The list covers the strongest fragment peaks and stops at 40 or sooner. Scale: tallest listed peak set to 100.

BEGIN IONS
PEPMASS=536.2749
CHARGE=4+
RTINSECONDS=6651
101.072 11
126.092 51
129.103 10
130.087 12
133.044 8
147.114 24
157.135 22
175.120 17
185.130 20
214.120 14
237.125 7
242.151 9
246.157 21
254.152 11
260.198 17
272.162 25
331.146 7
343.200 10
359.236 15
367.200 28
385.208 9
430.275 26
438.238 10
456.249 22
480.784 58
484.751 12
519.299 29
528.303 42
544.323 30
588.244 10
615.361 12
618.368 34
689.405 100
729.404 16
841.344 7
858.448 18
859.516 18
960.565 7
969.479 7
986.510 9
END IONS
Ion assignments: 101.072 Imm-Q, 133.044 Imm-C(cam), 157.135 a2, 175.120 y1, 185.130 b2, 246.157 y2, 272.162 a3, 385.208 int(PSSL), 430.275 y4, 456.249 int(PSSLA), 484.751 y9-H2O++, 544.323 y5, 588.244 b5, 615.361 y6, 729.404 y7, 858.448 y8, 969.479 y9-NH3, 986.510 y9
Assignment: IADQC(+57.02)PSSLAIQENANALAR
ID confidence: confident, 99%
Monoisotopic mass: 2141.0535 Da
Precursor mass error: +7.9 ppm
Explained intensity: 36%
Bonds covered: 10 of 19
From protein: Fructose-bisphosphate aldolase B (ALDOB, P05062)
Taxon: Homo sapiens
Order not fixed by the main ion series: I1-A2, D3-C5, P6-I11, A17-L18

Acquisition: Sample: Homo sapiens. Experimental condition: method: Q Exactive, LC-MS/MS. Proteolytic enzyme: trypsin. Frag. method: HCD.